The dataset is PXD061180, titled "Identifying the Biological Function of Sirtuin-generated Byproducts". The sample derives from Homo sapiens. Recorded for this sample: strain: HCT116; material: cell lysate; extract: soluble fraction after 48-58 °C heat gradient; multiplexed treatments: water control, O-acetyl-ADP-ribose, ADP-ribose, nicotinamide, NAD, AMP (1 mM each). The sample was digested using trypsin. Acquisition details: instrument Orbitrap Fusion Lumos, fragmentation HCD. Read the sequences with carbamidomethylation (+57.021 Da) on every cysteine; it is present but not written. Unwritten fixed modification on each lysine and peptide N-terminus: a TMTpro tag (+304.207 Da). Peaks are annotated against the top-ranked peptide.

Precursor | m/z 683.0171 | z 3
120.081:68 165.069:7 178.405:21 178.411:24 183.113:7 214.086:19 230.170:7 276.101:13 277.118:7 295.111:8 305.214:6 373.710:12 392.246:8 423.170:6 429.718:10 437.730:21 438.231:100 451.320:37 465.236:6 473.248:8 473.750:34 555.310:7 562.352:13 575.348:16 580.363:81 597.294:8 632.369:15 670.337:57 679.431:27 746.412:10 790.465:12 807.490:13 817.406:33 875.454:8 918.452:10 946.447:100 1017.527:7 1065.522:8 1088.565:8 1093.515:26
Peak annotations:
b5 946.447
y2 580.363
immonium F 120.081
b3 670.337
y1 451.320
b4 817.406
y3 679.431
b6 1093.515
y2-H2O 562.352
int. M[+15.9949]Q 276.101
y4 807.490
y4-NH3 790.465
a5 918.452
b1 392.246
int. FM[+15.9949] 295.111
a6 1065.522
b2 555.310
int. FE 277.118
int. FM[+15.9949]Q 423.170
intact tag 305.214
Ranked matches:
1. SYDFEFM[+15.9949]QVEK | near certain
Modified residues: oxidation on M7; Elemental formula: C81[13C]14H141N15[15N]4O28S; Mass error: +1.4 ppm; Observed mass: 2046.029 Da; Stretches of unproven order: none